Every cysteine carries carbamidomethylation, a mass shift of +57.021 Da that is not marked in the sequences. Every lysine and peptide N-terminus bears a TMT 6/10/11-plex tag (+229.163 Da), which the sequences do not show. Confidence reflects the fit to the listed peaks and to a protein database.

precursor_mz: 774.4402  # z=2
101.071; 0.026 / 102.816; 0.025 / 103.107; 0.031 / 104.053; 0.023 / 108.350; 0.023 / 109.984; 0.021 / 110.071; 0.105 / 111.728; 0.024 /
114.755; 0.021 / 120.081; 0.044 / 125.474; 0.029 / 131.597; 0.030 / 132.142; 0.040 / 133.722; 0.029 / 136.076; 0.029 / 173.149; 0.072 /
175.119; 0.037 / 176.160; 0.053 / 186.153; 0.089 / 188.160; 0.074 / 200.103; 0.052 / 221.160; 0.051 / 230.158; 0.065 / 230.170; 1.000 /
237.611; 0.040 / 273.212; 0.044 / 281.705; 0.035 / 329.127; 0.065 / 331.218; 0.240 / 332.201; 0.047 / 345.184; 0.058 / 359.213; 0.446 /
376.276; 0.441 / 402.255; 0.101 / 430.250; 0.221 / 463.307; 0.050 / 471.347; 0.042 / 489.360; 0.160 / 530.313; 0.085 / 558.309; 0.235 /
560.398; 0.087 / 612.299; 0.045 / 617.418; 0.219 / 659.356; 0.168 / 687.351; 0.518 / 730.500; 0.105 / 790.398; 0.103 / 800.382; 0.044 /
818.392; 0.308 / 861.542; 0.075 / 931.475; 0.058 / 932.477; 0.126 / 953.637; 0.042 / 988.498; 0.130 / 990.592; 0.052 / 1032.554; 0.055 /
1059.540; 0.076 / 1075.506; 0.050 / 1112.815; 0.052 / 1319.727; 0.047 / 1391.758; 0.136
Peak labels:
- 376.276: y1 +K
- 489.360: y2 +L
- 560.398: y3 +A
- 617.418: y4 +G
- 730.500: y5 +I
- 861.542: y6 +M
- 990.592: y7 +E
- 359.213: b1 +E
- 430.250: b2 +A
- 558.309: b3 +Q
- 687.351: b4 +E
- 818.392: b5 +M
- 931.475: b6 +I
- 988.498: b7 +G
- 1059.540: b8 +A
- 471.347: y2-18
- 800.382: b5-18
- 331.218: a1
- 402.255: a2
- 530.313: a3
- 659.356: a4
- 790.398: a5
- 200.103: internal-AQ
- 101.071: Q immonium
- 104.053: M immonium
- 230.170: tag ion
Shortlist:
1) EAQEMIGALK (90%)
Mods: only the fixed ones
Elemental formula: C62[13C]8H120N14[15N]2O20S
Calculated monoisotopic mass: 1546.8795 Da
Error: -8.8 ppm
Matched intensity: 74%
Protein match: Cytospin-A (SPECC1L, Q69YQ0)
Location: 529-538
Residues the ladder does not order: none

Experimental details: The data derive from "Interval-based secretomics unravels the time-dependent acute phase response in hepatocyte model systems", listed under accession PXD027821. The sample is from Homo sapiens. Conditions of this sample: material: secretome (cell culture supernatant). Proteolysis: trypsin. Acquired on Q Exactive.